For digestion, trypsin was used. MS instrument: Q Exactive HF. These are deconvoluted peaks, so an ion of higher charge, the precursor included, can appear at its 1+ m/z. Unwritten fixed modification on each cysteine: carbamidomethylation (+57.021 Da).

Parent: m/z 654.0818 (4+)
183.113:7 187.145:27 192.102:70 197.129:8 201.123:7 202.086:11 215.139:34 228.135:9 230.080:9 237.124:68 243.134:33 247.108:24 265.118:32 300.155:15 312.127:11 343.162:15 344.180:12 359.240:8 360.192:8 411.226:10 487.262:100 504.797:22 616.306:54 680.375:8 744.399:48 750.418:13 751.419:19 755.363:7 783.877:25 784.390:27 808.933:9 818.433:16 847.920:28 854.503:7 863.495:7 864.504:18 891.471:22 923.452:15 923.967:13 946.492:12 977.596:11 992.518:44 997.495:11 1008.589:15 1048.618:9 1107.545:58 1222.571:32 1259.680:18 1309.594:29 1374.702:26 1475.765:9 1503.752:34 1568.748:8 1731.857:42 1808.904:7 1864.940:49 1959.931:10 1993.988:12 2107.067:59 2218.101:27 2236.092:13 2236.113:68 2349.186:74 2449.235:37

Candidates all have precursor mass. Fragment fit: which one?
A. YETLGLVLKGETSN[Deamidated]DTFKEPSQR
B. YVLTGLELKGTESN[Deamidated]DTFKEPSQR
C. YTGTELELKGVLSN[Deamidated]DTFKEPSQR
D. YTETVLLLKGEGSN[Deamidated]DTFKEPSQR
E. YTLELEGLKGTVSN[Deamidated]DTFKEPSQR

Pick E, YTLELEGLKGTVSN[Deamidated]DTFKEPSQR.

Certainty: 99%
Identified fragments: 183.113 (int. TV-H2O) | 187.145 (int. TL-CO) | 197.129 (int. TL-H2O) | 201.123 (int. TV) | 215.139 (int. TL) | 237.124 (a2) | 243.134 (int. LE) | 247.108 (b2-H2O) | 265.118 (b2) | 300.155 (int. LEG) | 344.180 (int. TLE) | 360.192 (b3-H2O) | 487.262 (y4) | 616.306 (y5) | 744.399 (y6) | 755.363 (y13²⁺) | 783.877 (y14²⁺) | 847.920 (y15²⁺) | 891.471 (y7) | 923.967 (y17-H2O²⁺) | 992.518 (y8) | 997.495 (y18²⁺) | 1107.545 (y9) | 1222.571 (y10) | 1309.594 (y11) | 1864.940 (y17) | 1993.988 (y18) | 2107.067 (y19) | 2218.101 (y20-H2O) | 2236.113 (y20) | 2349.186 (y21)